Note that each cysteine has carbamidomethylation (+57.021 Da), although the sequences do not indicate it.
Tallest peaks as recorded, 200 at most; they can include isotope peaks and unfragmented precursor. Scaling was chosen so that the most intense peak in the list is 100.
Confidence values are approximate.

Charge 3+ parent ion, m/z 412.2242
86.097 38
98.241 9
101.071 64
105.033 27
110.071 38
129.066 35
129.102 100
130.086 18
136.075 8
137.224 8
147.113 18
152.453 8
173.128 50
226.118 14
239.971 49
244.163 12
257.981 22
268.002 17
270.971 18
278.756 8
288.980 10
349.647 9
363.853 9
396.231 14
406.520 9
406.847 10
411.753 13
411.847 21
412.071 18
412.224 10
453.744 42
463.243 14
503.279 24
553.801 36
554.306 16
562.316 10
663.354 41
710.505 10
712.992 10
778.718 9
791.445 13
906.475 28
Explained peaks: y1 +K 147.113 | y3 +CR 463.243 | y4 +V 562.316 | y5 +T 663.354 | y6 +K 791.445 | y6++ 396.231 | y7 +D 906.475 | y7++ 453.744 | y8++ +V 503.279 | y9++ +T 553.801 | b2 +GA 129.066 | y1-H2O 129.102 | y1-NH3 130.086 | a2 101.071 | parent+++ 412.224 | y9++ 13C 554.306
Interpretation: GATVDKTVCRK
Posterior probability: 0.99
Chemical formula: C50H91N17O17S
Monoisotopic mass: 1233.6500 Da
Matched intensity: 51%
Cleavages seen: 8 of 10
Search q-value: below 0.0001
Residues whose order the peaks leave open: G1-A2, C9-R10

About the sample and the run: Material from Arabidopsis thaliana was analysed. Digestion protease: trypsin.